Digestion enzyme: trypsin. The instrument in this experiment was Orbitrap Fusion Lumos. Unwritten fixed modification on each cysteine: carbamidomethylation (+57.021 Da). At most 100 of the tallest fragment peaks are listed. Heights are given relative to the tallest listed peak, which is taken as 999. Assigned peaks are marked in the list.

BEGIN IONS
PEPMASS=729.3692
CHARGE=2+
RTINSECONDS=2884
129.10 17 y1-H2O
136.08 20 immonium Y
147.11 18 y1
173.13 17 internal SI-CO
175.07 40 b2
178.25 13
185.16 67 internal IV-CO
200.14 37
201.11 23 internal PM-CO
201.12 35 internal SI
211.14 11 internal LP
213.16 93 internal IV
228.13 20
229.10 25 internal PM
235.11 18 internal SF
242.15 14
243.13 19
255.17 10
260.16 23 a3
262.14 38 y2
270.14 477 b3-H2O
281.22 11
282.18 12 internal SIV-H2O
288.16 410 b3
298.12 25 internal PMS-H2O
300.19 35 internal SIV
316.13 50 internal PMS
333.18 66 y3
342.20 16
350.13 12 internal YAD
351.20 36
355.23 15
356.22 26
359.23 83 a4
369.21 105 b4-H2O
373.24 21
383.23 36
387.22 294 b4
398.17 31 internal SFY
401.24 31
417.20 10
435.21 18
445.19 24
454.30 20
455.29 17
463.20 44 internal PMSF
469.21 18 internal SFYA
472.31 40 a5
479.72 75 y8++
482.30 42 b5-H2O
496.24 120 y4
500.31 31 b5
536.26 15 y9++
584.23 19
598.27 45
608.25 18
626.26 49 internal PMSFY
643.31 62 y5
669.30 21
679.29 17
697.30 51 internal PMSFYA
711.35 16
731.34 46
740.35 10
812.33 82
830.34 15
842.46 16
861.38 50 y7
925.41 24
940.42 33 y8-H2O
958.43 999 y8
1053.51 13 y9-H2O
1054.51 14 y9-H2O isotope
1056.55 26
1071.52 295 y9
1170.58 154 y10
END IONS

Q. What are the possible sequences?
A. SSIVLPMSFYADK [confident]

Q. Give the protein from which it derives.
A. Trypsin (CTI16_05770, A0AAJ3RKW2), residues 586 to 598; the same sequence is also encoded elsewhere (other genes: 3).

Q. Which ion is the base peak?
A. The peak at m/z 958.43 is assigned to y8, which represents the last 8 residues (PMSFYADK), charge 1+.

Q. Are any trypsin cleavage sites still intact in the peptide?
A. Missed sites: 0.

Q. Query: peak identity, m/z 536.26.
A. Peak at m/z 536.26, assigned y9++: the last 9 residues (LPMSFYADK), charge 2+.